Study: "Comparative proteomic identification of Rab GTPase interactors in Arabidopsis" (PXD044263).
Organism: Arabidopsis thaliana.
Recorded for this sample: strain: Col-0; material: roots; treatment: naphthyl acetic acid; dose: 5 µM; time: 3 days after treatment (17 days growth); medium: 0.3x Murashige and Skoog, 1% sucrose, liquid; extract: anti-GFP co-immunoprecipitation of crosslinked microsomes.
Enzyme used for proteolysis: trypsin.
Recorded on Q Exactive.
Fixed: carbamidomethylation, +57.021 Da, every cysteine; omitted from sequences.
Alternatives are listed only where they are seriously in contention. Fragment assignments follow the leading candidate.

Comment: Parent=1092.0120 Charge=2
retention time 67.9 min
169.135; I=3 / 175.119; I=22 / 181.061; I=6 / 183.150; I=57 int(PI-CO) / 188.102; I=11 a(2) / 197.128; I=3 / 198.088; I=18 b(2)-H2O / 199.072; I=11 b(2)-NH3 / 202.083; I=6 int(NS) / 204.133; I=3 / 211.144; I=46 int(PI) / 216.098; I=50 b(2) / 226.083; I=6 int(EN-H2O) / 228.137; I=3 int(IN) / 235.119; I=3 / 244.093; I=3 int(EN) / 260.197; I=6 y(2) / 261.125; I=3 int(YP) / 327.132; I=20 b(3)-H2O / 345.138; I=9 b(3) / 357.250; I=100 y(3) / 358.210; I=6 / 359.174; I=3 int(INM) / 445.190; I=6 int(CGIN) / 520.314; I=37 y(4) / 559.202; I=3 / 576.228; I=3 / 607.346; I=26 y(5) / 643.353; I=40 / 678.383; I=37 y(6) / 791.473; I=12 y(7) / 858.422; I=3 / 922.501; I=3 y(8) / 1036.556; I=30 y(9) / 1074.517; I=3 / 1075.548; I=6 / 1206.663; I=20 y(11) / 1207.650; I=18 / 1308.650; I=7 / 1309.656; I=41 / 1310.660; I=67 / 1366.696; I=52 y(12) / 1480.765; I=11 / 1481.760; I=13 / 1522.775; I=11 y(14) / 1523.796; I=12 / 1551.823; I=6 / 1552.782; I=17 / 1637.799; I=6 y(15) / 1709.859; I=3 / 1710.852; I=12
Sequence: NTENSDGVCGINMLASYPIK [very high]
Modifications: only the fixed ones
Calculated monoisotopic mass: 2182.0035 Da
Intensity explained: 66%